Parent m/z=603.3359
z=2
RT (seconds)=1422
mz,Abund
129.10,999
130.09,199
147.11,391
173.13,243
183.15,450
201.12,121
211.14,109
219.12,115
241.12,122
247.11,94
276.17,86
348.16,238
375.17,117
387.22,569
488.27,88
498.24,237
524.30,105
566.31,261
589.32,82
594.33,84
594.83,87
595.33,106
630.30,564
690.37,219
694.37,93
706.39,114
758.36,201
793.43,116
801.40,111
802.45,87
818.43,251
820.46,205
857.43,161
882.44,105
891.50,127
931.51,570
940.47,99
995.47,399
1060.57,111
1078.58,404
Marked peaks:
147.11	y1 +K
706.39	y7
891.50	y8 +K(cam)
524.30	y10(2+) +GV
129.10	y1-H2O
130.09	y1-NH3
566.31	y11-NH3(2+)
594.33	precursor-H2O(2+)
594.83	precursor-NH3(2+)
595.33	precursor-NH3(2+)+i
ID: GTGVK(cam)NAGGFLK
Assignment confidence: possible, 40%
Runners-up: anything else (possible, 60%)

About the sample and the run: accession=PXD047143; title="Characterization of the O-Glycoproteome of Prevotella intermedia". organism=Prevotella intermedia ATCC 25611 = DSM 20706. Recorded for this sample: strain: ATCC 25611. The sample was digested using trypsin. Spectra from Orbitrap Fusion Lumos.